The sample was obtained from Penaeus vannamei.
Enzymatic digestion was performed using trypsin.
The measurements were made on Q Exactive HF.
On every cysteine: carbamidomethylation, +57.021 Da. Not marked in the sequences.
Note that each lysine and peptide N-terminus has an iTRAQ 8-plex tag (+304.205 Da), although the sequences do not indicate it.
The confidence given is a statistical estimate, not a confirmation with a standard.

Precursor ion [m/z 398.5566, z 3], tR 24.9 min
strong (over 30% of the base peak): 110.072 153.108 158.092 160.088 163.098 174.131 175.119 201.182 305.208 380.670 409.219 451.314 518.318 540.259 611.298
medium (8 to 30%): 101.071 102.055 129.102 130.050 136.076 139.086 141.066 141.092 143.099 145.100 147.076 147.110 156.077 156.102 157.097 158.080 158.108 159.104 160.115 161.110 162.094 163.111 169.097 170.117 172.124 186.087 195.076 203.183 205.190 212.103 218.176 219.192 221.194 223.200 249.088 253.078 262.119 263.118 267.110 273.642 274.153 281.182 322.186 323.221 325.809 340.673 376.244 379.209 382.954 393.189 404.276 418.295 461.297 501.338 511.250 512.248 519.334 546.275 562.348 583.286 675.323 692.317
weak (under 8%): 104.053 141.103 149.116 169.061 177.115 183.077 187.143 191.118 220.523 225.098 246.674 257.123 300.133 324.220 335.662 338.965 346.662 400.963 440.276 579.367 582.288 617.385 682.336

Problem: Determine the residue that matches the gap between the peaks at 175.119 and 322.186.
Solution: Observed difference: 147.067. Matching residue: phenylalanine (F). Residue mass: 147.068.

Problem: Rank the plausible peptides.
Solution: LTEHSFR, very strong

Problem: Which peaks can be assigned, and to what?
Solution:
175.119	y(1)
322.186	y(2)
409.219	y(3)
546.275	y(4)
273.642	y(4)(2+)
675.323	y(5)
418.295	b(1)
158.092	y(1)-NH3
501.338	b(2)-H2O
102.055	E immonium
110.072	H immonium

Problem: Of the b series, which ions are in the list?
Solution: b1.

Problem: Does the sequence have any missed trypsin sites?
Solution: No site was missed.